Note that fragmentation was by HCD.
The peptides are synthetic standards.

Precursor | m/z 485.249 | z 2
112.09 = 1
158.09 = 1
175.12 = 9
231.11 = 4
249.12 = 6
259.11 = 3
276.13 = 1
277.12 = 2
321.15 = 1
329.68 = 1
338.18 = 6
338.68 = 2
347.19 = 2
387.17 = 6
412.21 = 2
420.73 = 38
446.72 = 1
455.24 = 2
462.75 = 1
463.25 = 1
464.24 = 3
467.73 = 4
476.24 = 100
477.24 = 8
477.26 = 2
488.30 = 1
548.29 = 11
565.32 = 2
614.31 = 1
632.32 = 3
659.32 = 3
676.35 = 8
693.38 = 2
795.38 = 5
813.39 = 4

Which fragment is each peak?
y1 = 175.12 | y2 = 338.18 | y4 = 565.32 | y5 = 693.38 | y5 2+ = 347.19 | y6 2+ = 420.73 | b2 = 277.12 | b5 = 632.32 | b6 = 795.38 | y1-NH3 = 158.09 | y2-NH3 = 321.15 | y3-NH3 = 477.26 | y4-NH3 = 548.29 | y5-NH3 = 676.35 | y5-NH3 2+ = 338.68 | y6-NH3 2+ = 412.21 | b2-H2O = 259.11 | b3-H2O = 387.17 | b5-H2O = 614.31 | a2 = 249.12 | prec-H2O 2+ = 476.24 | internal FQ = 276.13 | immonium R-NH3 = 112.09

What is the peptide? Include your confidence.
EFQARYR
Conf.: confident, 98%

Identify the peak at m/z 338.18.
The ion at m/z 338.18 is y2, corresponding to the last 2 residues (YR), charge 1+.

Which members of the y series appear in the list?
y1, y2, y4, y5 and y6.

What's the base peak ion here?
The ion prec-H2O 2+ gives the peak at m/z 476.24; it corresponds to the whole peptide after loss of water.

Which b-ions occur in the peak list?
b2, b5 and b6.